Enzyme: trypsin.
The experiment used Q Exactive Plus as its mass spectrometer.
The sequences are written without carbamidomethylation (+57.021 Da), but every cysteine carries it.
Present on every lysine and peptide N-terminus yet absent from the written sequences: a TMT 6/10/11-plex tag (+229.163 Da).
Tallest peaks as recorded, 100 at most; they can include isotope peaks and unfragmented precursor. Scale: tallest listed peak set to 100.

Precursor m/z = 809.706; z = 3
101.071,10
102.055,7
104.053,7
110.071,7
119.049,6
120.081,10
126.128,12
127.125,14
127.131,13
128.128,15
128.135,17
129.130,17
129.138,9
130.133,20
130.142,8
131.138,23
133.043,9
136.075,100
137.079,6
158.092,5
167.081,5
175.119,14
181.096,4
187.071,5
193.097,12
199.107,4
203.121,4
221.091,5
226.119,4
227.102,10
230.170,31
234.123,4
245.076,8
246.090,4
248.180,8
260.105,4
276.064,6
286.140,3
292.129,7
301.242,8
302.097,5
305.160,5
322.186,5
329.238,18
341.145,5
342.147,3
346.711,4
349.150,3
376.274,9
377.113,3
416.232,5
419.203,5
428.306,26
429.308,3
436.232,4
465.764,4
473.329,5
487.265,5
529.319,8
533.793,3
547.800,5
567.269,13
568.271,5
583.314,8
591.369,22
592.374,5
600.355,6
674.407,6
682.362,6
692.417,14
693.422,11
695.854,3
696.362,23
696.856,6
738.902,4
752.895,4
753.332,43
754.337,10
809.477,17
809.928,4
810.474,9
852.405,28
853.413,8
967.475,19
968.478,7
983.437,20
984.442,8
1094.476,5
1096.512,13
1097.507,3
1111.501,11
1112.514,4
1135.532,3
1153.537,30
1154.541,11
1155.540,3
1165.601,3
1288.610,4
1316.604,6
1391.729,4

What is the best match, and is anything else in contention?
VVYTCDEGYQMVGEMNFR, very high, 99%

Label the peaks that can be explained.
136.075 is immonium Y; 753.332 is y6; 230.170 is tag ion; 1153.537 is b8; 852.405 is y7; 428.306 is b2; 131.138 is reporter ion; 591.369 is b3; 130.133 is reporter ion; 983.437 is y8; 967.475 is b6; 329.238 is b1; 129.130 is reporter ion; 128.135 is reporter ion; 128.128 is reporter ion; 127.125 is reporter ion; 692.417 is b4; 175.119 is y1; 567.269 is y4; 1096.512 is b7; 127.131 is reporter ion; 193.097 is GY-CO internal; 126.128 is reporter ion; 1154.541 is b8 M+1; 1111.501 is y9; 693.422 is b4 M+1; 754.337 is y6 M+1; 120.081 is immonium F; 101.071 is immonium Q; 133.043 is immonium C(cam); 129.138 is reporter ion; 245.076 is DE internal; 301.242 is a1; 853.413 is y7 M+1; 984.442 is y8 M+1; 130.142 is reporter ion; 968.478 is b6 M+1; 102.055 is immonium E; 104.053 is immonium M; 292.129 is YQ internal; 137.079 is immonium Y M+1; 276.064 is CD internal; 674.407 is b4-H2O; 1316.604 is b9; 419.203 is y3-NH3; 305.160 is y2-NH3; 158.092 is y1-NH3; 302.097 is DEG internal; 568.271 is y4 M+1; 187.071 is EG internal; 221.091 is GY internal; 322.186 is y2; 1094.476 is y9-NH3; 592.374 is b3 M+1; 1112.514 is y9 M+1; 1288.610 is a9; 436.232 is y3; 260.105 is QM internal; 246.090 is MN internal; 1135.532 is b8-H2O; 1097.507 is b7 M+1; 429.308 is b2 M+1; 286.140 is VGE internal; 1155.540 is b8 M+2; 349.150 is GYQ internal; 377.113 is TCD internal

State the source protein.
Complement factor H (CFH, Q28085), residues 110 to 127.

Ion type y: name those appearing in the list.
y1, y2, y3, y4, y6, y7, y8 and y9.

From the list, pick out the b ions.
b1, b2, b3, b4, b6, b7, b8 and b9.

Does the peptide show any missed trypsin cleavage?
No.